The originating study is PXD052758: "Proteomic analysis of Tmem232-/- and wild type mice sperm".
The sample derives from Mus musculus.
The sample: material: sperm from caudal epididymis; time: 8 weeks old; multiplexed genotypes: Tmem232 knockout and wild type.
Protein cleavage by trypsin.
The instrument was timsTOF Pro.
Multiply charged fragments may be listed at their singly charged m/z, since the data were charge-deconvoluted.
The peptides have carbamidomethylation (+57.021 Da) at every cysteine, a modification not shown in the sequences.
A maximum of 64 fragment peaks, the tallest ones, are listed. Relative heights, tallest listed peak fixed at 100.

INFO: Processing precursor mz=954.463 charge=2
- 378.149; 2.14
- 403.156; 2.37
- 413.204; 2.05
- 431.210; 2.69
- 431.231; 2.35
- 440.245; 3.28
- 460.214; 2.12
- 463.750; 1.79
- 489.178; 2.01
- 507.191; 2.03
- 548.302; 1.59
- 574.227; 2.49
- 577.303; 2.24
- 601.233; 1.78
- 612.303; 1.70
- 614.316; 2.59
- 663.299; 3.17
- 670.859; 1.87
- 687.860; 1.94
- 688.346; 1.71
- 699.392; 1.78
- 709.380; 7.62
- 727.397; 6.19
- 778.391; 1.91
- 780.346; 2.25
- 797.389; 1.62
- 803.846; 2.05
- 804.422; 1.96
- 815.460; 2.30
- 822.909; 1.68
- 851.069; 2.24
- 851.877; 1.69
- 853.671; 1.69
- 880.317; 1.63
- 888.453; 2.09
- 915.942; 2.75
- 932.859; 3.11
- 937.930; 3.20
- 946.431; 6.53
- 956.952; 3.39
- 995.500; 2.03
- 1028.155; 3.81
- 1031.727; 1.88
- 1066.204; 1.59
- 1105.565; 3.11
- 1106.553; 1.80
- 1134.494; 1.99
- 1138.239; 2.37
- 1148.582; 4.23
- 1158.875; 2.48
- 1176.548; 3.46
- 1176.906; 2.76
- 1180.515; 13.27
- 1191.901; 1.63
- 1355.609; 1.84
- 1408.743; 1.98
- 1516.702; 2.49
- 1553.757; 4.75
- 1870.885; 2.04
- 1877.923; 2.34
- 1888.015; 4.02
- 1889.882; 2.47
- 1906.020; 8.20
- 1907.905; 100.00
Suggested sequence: ETDIPLLHTQGPVETEE, 0.60
Peak labels:
378.149  y3
507.191  y4
1148.582  b10
489.178  y4-H2O